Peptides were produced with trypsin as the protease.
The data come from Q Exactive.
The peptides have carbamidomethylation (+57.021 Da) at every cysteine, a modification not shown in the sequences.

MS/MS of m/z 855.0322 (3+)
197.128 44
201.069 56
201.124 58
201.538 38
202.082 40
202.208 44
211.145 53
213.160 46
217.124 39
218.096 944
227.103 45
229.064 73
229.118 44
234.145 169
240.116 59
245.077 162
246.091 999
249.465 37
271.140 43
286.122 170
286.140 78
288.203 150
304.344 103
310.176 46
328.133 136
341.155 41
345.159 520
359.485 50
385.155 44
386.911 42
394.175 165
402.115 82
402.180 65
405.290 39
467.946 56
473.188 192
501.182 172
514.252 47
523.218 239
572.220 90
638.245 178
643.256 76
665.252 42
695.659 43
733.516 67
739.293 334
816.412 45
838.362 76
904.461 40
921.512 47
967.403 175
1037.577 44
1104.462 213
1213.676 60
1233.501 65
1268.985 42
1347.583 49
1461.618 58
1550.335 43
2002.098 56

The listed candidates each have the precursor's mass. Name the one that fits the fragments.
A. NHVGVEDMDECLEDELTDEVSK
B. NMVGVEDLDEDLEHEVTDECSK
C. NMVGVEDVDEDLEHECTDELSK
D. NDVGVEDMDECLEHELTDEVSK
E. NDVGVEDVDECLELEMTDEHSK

Chosen: B (NMVGVEDLDEDLEHEVTDECSK). b and y ions matched to peaks: 1 for A, 13 for B, 5 for C, 1 for D and 1 for E.

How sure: 99%
Ions assigned:
246.091  b2
218.096  a2
345.159  b3
739.293  y6
523.218  y4
1104.462  y9
473.188  internal EDLD
638.245  y5
967.403  y8
234.145  y2
394.175  y3
245.077  internal ED
328.133  b3-NH3
286.140  internal GVE
838.362  y7
229.064  b2-NH3
1233.501  y10
402.180  b4
201.124  internal VT
1461.618  y12
385.155  b4-NH3
229.118  internal VE